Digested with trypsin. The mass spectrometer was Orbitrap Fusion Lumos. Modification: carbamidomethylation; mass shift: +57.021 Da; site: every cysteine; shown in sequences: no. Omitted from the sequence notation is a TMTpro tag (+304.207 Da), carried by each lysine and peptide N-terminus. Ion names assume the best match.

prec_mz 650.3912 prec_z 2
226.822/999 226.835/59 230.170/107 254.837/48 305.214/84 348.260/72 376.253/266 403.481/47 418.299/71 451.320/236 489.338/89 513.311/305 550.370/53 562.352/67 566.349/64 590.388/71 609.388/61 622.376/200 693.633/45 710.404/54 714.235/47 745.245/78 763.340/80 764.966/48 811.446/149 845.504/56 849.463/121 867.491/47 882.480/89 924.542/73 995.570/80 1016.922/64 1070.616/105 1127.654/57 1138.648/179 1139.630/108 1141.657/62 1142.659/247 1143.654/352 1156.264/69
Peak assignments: y1 +K = 451.320, y2 +N(+0.98) = 566.349, y4 +GS = 710.404, y5 +T = 811.446, y6 +I = 924.542, b1 +A = 376.253, b2 +I = 489.338, b3 +T = 590.388, b6 +GSN(+0.98) = 849.463, a1 = 348.260, cleaved tag = 305.214
Possible identities:
1. AITGSN(+0.98)K: confident
Mods: deamidation on N6
Calculated monoisotopic mass: 1298.7691 Da
Bonds covered: 5 of 6
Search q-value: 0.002
Observed mass: 1298.768 Da